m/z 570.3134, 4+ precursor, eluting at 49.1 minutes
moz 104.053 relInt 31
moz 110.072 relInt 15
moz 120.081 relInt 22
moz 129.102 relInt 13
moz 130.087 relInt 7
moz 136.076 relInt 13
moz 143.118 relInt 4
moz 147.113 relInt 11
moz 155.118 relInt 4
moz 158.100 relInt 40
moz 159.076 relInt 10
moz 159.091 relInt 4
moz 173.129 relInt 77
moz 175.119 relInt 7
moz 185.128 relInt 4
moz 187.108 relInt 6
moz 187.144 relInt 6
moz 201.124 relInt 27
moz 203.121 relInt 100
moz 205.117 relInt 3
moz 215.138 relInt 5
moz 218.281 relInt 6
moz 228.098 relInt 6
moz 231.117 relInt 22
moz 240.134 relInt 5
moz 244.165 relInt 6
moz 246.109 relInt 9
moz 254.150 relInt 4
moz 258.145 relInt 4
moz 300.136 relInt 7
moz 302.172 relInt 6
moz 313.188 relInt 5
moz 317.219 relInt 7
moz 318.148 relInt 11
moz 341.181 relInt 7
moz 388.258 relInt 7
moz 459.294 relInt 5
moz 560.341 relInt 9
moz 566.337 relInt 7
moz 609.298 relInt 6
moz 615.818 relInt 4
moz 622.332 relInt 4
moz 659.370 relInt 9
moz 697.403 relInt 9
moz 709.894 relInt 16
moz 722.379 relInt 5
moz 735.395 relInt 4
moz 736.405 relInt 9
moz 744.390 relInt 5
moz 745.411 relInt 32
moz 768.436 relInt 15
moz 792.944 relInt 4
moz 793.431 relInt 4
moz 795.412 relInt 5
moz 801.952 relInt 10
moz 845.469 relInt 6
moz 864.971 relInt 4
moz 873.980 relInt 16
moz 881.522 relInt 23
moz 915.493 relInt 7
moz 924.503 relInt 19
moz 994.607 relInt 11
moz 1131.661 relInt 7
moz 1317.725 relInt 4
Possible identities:
#1 MVSLTGSIATGEHIIAHTAAGIK | near certain
Formula: C99H168N28O31S; Calculated monoisotopic mass: 2277.2151 Da; Precursor error: +4.1 ppm; Backbone bonds with an ion: 19 of 22; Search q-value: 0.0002
Peak assignments:
- 203.121: a2
- 173.129: internal-SL-28
- 745.411: y15^2+
- 104.053: imm. M
- 201.124: internal-SL
- 881.522: y9
- 231.117: b2
- 924.503: y19^2+
- 709.894: y14^2+
- 873.980: y18^2+
- 110.072: imm. H
- 768.436: y8
- 129.102: y1-18
- 147.113: y1
- 994.607: y10
- 318.148: b3
- 801.952: y16^2+
- 159.076: internal-TG
- 560.341: y6
- 659.370: y13^2+
- 736.405: y15-18^2+
- 246.109: internal-TGS
- 697.403: y7
- 915.493: y19-18^2+
- 1131.661: y11
- 300.136: b3-18
- 566.337: y11^2+
- 388.258: y4
- 317.219: y3
- 130.087: y1-17
- 845.469: y17^2+
- 228.098: internal-TGS-18
- 187.108: internal-VS
- 302.172: internal-SLT
- 187.144: internal-LT-28
- 459.294: y5
- 215.138: internal-LT
- 240.134: internal-GSI-18
- 313.188: internal-AAGI
- 1317.725: y13
- 185.128: internal-IA
- 864.971: y18-18^2+
- 258.145: internal-GSI
- 792.944: y16-18^2+

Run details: For digestion, trypsin was used. Instrument of acquisition: Q Exactive.